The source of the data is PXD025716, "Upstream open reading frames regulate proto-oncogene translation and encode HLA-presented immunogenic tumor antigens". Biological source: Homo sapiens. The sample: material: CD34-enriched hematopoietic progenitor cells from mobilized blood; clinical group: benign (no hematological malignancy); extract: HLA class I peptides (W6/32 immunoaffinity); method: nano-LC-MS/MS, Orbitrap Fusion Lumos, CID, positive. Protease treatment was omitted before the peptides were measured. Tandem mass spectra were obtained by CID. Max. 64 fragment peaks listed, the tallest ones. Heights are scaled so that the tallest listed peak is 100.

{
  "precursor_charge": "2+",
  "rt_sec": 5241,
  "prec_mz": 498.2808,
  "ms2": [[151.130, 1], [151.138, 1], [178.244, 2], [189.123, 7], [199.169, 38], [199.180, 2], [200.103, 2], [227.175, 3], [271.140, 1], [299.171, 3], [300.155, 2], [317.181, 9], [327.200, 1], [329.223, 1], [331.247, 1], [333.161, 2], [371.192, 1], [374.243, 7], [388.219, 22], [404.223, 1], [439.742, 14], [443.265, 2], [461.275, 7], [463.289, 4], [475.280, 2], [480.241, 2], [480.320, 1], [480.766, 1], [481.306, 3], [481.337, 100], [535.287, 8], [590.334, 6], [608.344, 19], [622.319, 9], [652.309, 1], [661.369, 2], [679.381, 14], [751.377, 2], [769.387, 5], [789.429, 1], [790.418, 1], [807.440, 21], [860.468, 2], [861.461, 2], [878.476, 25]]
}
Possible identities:
- LLFSFAQAV: 99%
Precursor error: -1.7 ppm
Share of listed intensity explained: 51%
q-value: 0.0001
Protein's organism: Homo sapiens
Residues the ladder does not order: none
Explained peaks:
ion	m/z
y2	189.12
y3	317.18
y4	388.22
y5	535.29
y6	622.32
y7	769.39
b2	227.18
b3	374.24
b4	461.28
b5	608.34
b6	679.38
b7	807.44
b8	878.48
y3-H2O	299.17
y3-NH3	300.16
y4-NH3	371.19
y7-H2O	751.38
b4-H2O	443.27
b5-H2O	590.33
b6-H2O	661.37
b7-H2O	789.43
b7-NH3	790.42
b8-H2O	860.47
a2	199.18
internal-AQ	200.10
internal-AQA	271.14